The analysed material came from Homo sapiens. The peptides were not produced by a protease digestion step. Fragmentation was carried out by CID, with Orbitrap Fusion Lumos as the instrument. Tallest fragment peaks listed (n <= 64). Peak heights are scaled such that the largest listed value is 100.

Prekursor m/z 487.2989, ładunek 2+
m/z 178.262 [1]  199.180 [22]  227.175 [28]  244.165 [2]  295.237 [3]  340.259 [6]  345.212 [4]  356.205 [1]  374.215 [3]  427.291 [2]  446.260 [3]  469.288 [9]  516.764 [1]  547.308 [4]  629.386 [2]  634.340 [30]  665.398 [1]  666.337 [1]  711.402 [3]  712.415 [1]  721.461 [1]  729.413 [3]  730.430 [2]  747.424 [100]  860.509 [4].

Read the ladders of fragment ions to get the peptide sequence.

For the precursor at m/z 487.2989 in charge state 2+, the neutral mass is 972.583 Da.

In the y series, reading runs from the C-terminus and begins at water plus a proton (19.018):
y2 244.165: +225.147 = tentatively K + P, order unknown
y3 345.212: +101.047 = T
y4 446.260: +101.048 = T
y5 547.308: +101.048 = T
y6 634.340: +87.032 = S
y7 747.424: +113.084 = L/I
y8 860.509: +113.085 = L/I
Mass difference, last y ion to MH+: 113.08 = L/I

The b-ion series, read from the N-terminus, with a start of 1.007 (one proton):
b2 227.175: +226.168 = tentatively L/I + L/I
b3 340.259: +113.084 = L/I
b4 427.291: +87.032 = S
b6 629.386: +202.095 = tentatively A + M, or C + V, or T + T, order unknown
b7 730.430: +101.044 = T
From the last b ion to the whole peptide (MH+, less water): 225.15 = tentatively K + P, order unknown

What the steps support is LLLSTTT<225.147>; they leave the rest open. Read L as L or I.

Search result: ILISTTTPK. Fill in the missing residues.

Gap 225.147 -> PK (225.148)
Peptide mass: 972.586 Da (calculated).

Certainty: near certain
Fragment matches:
ion	m/z
a2	199.180
b2	227.175
y2	244.165
b3	340.259
y3	345.212
y7 2+	374.215
b4	427.291
y4	446.260
y5	547.308
b6	629.386
y6	634.340
y7-H2O	729.413
b7	730.430
y7	747.424
y8	860.509